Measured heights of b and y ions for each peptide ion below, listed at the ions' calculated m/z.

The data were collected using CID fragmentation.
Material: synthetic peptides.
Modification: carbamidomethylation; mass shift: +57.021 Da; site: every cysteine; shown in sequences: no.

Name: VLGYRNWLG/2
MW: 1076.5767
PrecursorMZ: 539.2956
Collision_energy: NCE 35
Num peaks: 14
189.123 4 y2
213.160 14 b2
270.181 2 b3
433.245 9 b4
445.238 21 b7(2+)
489.246 8 y4
501.780 100 b8(2+)
589.346 3 b5
645.347 5 y5
703.389 2 b6
808.410 3 y6
865.432 61 y7
889.468 23 b7
978.516 2 y8

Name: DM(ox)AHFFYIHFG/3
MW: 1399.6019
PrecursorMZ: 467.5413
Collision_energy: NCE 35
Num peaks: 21
223.108 6 y2
237.129 2 y4(2+)
263.070 8 b2
309.621 2 b5(2+)
318.661 7 y5(2+)
334.107 3 b3
360.167 11 y3
383.155 7 b6(2+)
392.195 5 y6(2+)
473.251 8 y4
534.259 10 y8(2+)
569.777 100 y9(2+)
589.758 20 b9(2+)
618.234 3 b5
636.314 34 y5
643.295 6 y10(2+)
765.302 4 b6
783.382 6 y6
930.451 3 y7
1041.450 3 b8
1285.582 1 y10

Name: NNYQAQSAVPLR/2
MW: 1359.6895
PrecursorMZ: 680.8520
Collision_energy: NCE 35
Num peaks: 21
229.093 2 b2
385.256 100 y3
385.730 15 y7(2+)
392.156 6 b3
484.324 20 y4
485.277 4 y9(2+)
520.215 4 b4
555.361 5 y5
566.809 5 y10(2+)
591.252 7 b5
623.831 1 y11(2+)
642.393 12 y6
719.311 4 b6
770.452 9 y7
806.343 3 b7
841.489 12 y8
877.380 8 b8
969.548 12 y9
976.448 53 b9
1132.611 6 y10
1186.585 3 b11

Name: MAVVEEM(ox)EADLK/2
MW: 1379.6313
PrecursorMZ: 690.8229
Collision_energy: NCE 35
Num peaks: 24
203.085 9 b2
260.197 18 y2
302.153 41 b3
375.224 24 y3
401.222 13 b4
446.261 15 y4
490.716 3 y8(2+)
530.264 11 b5
540.250 8 y9(2+)
575.304 18 y5
589.784 44 y10(2+)
625.303 10 y11(2+)
659.307 25 b6
722.339 17 y6
806.342 11 b7
851.382 45 y7
935.385 12 b8
980.424 100 y8
1006.422 27 b9
1079.493 86 y9
1121.449 30 b10
1178.561 22 y10
1234.533 20 b11
1249.598 4 y11

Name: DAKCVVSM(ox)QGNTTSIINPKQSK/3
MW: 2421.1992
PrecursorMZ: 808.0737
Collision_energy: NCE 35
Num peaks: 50
315.166 5 b3
337.171 2 b6(2+)
351.201 3 y6(2+)
362.203 6 y3
407.743 6 y7(2+)
464.285 5 y8(2+)
475.197 13 b4
490.298 6 y4
507.801 8 y9(2+)
546.744 6 b10(2+)
558.325 14 y10(2+)
574.265 25 b5
587.351 67 y5
603.766 3 b11(2+)
608.848 6 y11(2+)
654.290 11 b12(2+)
665.870 8 y12(2+)
673.334 49 b6
694.381 22 y13(2+)
701.394 60 y6
704.813 5 b13(2+)
748.329 14 b14(2+)
758.410 19 y14(2+)
760.366 13 b7
814.478 33 y7
831.928 8 y15(2+)
861.413 8 b16(2+)
875.444 89 y16(2+)
907.401 10 b8
918.435 8 b17(2+)
924.978 75 y17(2+)
927.562 27 y8
966.961 5 b18(2+)
974.512 51 y18(2+)
1014.594 46 y9
1031.009 5 b19(2+)
1035.460 8 b9
1054.527 100 y19(2+)
1092.481 5 b10
1095.038 14 b20(2+)
1115.642 27 y10
1118.575 6 y20(2+)
1138.554 17 b21(2+)
1206.524 8 b11
1216.690 10 y11
1307.572 3 b12
1330.733 3 y12
1387.754 3 y13
1408.620 2 b13
1721.820 2 b16

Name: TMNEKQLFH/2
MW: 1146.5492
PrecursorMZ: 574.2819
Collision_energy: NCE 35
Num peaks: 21
233.095 9 b2
272.648 1 y4(2+)
303.145 18 y2
336.695 4 y5(2+)
347.138 3 b3
366.671 3 b6(2+)
401.216 4 y6(2+)
416.229 13 y3
423.213 4 b7(2+)
458.238 71 y7(2+)
476.181 17 b4
496.747 27 b8(2+)
523.758 28 y8(2+)
544.288 42 y4
604.276 6 b5
672.383 32 y5
732.334 11 b6
801.425 13 y6
845.419 22 b7
915.468 40 y7
992.487 100 b8

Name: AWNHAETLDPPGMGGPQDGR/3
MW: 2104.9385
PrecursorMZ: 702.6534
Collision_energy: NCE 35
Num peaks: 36
232.140 1 y2
343.664 1 y7(2+)
347.167 1 y3
486.222 4 y10(2+)
509.226 6 b4
519.736 6 b9(2+)
534.748 100 y11(2+)
568.262 6 b10(2+)
572.279 3 y5
580.263 2 b5
592.262 8 y12(2+)
616.788 12 b11(2+)
629.300 6 y6
645.299 9 b12(2+)
648.804 3 y13(2+)
686.322 14 y7
710.819 3 b13(2+)
739.330 7 b14(2+)
763.849 7 y15(2+)
767.841 4 b15(2+)
799.367 1 y16(2+)
810.353 2 b7
816.367 2 b16(2+)
817.362 6 y8
867.897 2 y17(2+)
874.384 2 y9
880.396 3 b17(2+)
923.437 7 b8
924.918 5 y18(2+)
937.910 4 b18(2+)
966.421 2 b19(2+)
971.436 7 y10
1038.464 41 b9
1068.489 4 y11
1135.517 2 b10
1232.569 2 b11

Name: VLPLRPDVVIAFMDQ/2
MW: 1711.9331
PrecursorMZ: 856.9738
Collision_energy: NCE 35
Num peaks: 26
262.103 5 y2
393.144 13 y3
540.212 17 y4
551.853 3 b10(2+)
579.398 13 b5
587.371 11 b11(2+)
611.249 22 y5
660.906 15 b12(2+)
724.333 16 y6
726.426 4 b13(2+)
750.898 100 y13(2+)
783.939 6 b14(2+)
791.477 3 b7
807.440 2 y14(2+)
823.402 7 y7
890.546 17 b8
922.470 1 y8
989.614 26 b9
1102.698 50 b10
1134.550 12 y10
1173.735 36 b11
1290.651 4 y11
1320.804 26 b12
1451.844 12 b13
1500.788 4 y13
1566.871 5 b14

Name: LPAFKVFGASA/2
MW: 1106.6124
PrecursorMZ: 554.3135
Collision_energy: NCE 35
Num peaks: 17
177.087 4 y2
211.144 5 b2
282.181 2 b3
305.146 1 y4
429.250 3 b4
452.214 6 y5
466.274 3 b9(2+)
497.771 100 y10(2+)
509.790 10 b10(2+)
656.413 4 b6
679.377 7 y7
803.481 6 b7
826.446 9 y8
860.503 2 b8
897.483 22 y9
931.540 10 b9
994.536 4 y10